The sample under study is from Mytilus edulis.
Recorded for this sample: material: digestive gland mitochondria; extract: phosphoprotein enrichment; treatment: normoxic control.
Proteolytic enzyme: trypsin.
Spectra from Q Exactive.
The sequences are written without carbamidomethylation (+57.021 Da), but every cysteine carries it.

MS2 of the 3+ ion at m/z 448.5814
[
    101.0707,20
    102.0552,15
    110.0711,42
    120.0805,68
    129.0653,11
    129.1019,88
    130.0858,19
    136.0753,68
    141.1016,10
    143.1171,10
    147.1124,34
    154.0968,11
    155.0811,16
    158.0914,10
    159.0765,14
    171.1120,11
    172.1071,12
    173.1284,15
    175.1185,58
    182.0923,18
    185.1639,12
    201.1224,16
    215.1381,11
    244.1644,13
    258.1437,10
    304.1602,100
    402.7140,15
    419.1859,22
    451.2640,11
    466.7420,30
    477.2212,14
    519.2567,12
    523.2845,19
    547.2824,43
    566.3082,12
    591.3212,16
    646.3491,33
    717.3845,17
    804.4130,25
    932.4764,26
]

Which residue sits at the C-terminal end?
R (arginine).

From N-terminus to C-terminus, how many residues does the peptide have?
It has 13 residues.

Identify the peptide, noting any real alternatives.
#1 QAVLGASAVKDER [99%]

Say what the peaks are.
  101.0707 a1
  102.0552 imm(E)
  129.0653 internal-GA
  143.1171 internal-AV-CO
  158.0914 y1-NH3
  159.0765 internal-AS
  171.1120 internal-AV
  172.1071 a2
  175.1185 y1
  182.0923 b2-H2O
  258.1437 internal-SAV
  304.1602 y2
  402.7140 y7 2+
  419.1859 y3
  451.2640 b5-H2O
  466.7420 y9 2+
  523.2845 y10 2+
  547.2824 y4
  646.3491 y5
  717.3845 y6
  804.4130 y7
  932.4764 y9

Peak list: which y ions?
y1, y2, y3, y4, y5, y6, y7, y9 and y10.

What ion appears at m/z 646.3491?
m/z 646.3491 is due to y5, that is, the last 5 residues (VKDER), charge 1+.

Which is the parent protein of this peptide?
Nucleoplasmin core domain-containing protein (MEDL_2338, A0A8S3PV22), residues 50 to 62.